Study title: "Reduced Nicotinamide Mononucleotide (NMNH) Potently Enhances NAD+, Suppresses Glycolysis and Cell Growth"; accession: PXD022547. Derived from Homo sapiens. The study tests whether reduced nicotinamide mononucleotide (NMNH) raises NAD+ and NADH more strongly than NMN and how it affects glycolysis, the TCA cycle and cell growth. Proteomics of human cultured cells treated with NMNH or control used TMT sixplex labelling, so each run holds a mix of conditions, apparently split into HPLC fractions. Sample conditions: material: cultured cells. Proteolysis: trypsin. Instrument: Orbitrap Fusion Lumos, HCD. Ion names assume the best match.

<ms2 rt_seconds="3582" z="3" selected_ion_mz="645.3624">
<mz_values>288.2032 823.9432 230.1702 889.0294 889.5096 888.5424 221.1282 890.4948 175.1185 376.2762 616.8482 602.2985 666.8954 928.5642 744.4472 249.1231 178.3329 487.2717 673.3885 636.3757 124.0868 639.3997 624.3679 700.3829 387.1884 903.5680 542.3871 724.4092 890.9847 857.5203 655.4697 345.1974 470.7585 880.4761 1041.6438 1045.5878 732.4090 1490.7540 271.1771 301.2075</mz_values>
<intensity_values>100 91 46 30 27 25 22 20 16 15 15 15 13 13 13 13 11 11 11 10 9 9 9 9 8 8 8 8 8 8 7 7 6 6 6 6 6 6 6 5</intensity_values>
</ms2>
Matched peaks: y1 at 175.1185 | y2 at 288.2032 | y9^2 at 666.8954 | y10^2 at 724.4092 | b1 at 301.2075 | b3 at 487.2717 | b4 at 602.2985 | b8^2 at 616.8482 | b9^2 at 673.3885 | b11^2 at 823.9432 | y2-17 at 271.1771 | y6-18 at 1041.6438 | cleaved tag at 230.1702
Rank 1: [+229.1629]-AADDSSVK[+229.1629]LWDLR (99%)
Formula: C80[13C]8H142N20[15N]2O26; Explained intensity: 52%; Precursor neutral mass: 1933.065 Da; Termini: one end was not made by the enzyme